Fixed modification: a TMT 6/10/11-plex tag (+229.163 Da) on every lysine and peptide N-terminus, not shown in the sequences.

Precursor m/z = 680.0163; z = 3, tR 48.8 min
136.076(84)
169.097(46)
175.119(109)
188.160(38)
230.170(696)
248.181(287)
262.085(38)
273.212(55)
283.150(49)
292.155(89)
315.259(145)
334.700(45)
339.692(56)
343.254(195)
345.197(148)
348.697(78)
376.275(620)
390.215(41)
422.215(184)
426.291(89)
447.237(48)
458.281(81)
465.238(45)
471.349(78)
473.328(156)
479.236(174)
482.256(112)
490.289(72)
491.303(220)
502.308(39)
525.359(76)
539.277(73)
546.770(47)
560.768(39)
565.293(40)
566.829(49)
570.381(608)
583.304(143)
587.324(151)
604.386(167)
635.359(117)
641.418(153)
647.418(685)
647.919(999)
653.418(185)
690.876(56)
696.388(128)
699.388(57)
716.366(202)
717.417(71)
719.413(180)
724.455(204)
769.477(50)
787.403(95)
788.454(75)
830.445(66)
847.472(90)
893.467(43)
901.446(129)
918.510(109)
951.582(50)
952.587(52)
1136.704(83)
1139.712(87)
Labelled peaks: y1 376.275, y2 491.303, y3 604.386, y4 719.413, y5 847.472, y6 918.510, b1 345.197, b2 482.256, b3 583.304, b3++ 292.155, b4 696.388, b4++ 348.697, b5++ 422.215, b6++ 479.236, b7++ 560.768, y5-NH3 830.445, b3-H2O 565.293, b3-H2O++ 283.150, b4-H2O++ 339.692, b6-CH4SO 893.467, imm Y 136.076, tag ion 230.170
Peptide: DHTLM[Oxidation]NYAQDIDK
Reliability: 99%
Close rivals: none close
Modified residues: oxidation on M5
Chemical formula: C82[13C]8H142N20[15N]2O29S
Theoretical neutral mass: 2037.0243 Da
Precursor error: +1.4 ppm
Backbone bonds with an ion: 12 of 12
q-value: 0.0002
Measured neutral mass: 2037.027 Da
Order not shown by the fragments: none
Likely co-fragmented peptide: LM[Oxidation]VQAPPK, charge 2, m/z 679.42; its peaks: y2 473.328, b2 490.289, y3 570.381, y4 641.418, b4 717.417, y5 769.477, b5 788.454

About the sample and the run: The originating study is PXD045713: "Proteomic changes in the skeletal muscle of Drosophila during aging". Taxonomy: Drosophila melanogaster. Sample conditions: run type: fraction series; strain: w1118; material: thorax (skeletal muscle), male; mixed conditions: age 1 week and 8 weeks; fraction: 11. The digesting enzyme was trypsin. Instrument used: Orbitrap Fusion. Fragmentation used: HCD.